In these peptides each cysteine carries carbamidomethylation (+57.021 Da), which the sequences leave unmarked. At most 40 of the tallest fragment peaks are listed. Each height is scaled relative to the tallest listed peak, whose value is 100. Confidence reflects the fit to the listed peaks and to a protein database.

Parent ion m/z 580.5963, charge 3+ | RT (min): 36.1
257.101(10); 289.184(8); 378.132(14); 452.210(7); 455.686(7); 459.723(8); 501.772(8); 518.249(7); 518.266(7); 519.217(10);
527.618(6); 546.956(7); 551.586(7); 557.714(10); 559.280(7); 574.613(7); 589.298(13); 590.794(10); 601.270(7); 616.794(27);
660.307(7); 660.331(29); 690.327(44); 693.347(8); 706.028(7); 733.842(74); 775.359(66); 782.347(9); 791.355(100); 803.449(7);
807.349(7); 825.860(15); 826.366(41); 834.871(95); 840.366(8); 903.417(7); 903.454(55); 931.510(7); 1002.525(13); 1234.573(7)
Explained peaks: y3 +AAK = 289.184, y10 = 1002.525, y10^2+ = 501.772, y11^2+ +D = 559.280, y12^2+ +D = 616.794, y13^2+ +F = 690.327, y14^2+ +S = 733.842, y15^2+ +D = 791.355, y16^2+ +S = 834.871, y15-H2O^2+ = 782.347, y16-H2O^2+ = 825.860, y16-NH3^2+ = 826.366, internal-FDD = 378.132
Best match: ASDSFDDAKDAVNDAAK
Certainty: confident
Modifications: none | Elemental formula: C71H110N20O31 | Calculated mass: 1738.7646 Da | Precursor mass error: +1.4 ppm | Bond coverage: 8 of 16 | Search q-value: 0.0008 | Residues the ladder does not order: A8-D14, A15-K17

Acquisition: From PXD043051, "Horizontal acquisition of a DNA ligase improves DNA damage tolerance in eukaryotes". Species of origin: Adineta vaga. Sample conditions: material: whole animal soluble protein extract. Enzyme: trypsin. Mass spectrometer: timsTOF Pro.